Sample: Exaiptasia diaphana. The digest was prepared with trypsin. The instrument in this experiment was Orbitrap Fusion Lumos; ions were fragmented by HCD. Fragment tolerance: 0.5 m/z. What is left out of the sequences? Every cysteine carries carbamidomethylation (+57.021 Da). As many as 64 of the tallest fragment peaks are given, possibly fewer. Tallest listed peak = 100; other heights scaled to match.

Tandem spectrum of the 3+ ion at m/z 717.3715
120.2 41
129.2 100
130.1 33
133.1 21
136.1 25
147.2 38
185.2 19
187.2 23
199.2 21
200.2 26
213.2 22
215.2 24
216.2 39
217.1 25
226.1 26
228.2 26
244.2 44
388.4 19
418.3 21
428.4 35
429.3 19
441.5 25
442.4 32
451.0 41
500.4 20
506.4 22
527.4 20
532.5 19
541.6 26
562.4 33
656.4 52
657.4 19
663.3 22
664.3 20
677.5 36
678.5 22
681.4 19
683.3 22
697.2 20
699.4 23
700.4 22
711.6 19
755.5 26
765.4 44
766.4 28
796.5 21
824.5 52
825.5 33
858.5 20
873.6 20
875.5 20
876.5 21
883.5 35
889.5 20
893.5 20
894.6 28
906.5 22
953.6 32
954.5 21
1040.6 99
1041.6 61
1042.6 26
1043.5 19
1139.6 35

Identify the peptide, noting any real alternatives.
(ac)-ADKKPDVSQVSEFDSSKLK, probability 0.95

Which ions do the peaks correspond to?
120.2 = imm. F, 129.2 = y1-H2O, 147.2 = y1, 388.4 = y3, 442.4 = b8++, 506.4 = b9++, 562.4 = y5, 677.5 = y6, 711.6 = precursor-H2O+++, 796.5 = b7, 824.5 = y7, 825.5 = y7 isotope, 883.5 = b8, 953.6 = y8, 954.5 = y8 isotope, 1040.6 = y9, 1041.6 = y9 isotope, 1139.6 = y10

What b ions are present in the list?
b7, b8 and b9.

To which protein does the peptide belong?
Thypedin (A0A913YEG0), residues 2 to 20.

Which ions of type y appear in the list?
y1, y3, y5, y6, y7, y8, y9 and y10.

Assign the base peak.
The signal at m/z 129.2 corresponds to y1-H2O, namely the last residue (K), charge 1+ after loss of water.